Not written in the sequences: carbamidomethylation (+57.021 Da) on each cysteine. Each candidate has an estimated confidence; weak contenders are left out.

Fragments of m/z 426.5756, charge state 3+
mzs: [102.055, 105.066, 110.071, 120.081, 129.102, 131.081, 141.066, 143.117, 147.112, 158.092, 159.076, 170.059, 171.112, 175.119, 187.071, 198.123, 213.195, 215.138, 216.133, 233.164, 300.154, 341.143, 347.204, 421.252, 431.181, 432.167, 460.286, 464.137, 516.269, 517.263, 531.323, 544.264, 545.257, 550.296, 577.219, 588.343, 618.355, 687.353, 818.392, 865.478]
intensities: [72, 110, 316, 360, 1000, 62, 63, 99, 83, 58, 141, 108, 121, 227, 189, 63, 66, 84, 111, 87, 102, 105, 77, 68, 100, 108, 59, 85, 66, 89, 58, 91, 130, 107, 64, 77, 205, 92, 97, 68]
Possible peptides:
#1 LGELFKDQSKL - fairly confident, 90%
Chemical formula: C58H96N14O18 | Monoisotopic mass: 1276.7027 Da | Backbone bonds with an ion: 3 of 10 | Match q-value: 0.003 | Organism: Dreissena polymorpha | Observed mass: 1276.705 Da
Labelled peaks: 102.06 [imm(E)] | 120.08 [imm(F)] | 143.12 [a2] | 171.11 [b2] | 300.15 [b3] | 865.48 [y7]
Another precursor seems to contribute: CRNIISALTAR [z=3] - 175.12 [y1] | 347.20 [y3] | 431.18 [b3] | 460.29 [y4] | 531.32 [y5] | 544.26 [b4] | 618.36 [y6]

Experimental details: Derived from Dreissena polymorpha. Peptides were generated by digestion with trypsin. Acquired on Q Exactive HF.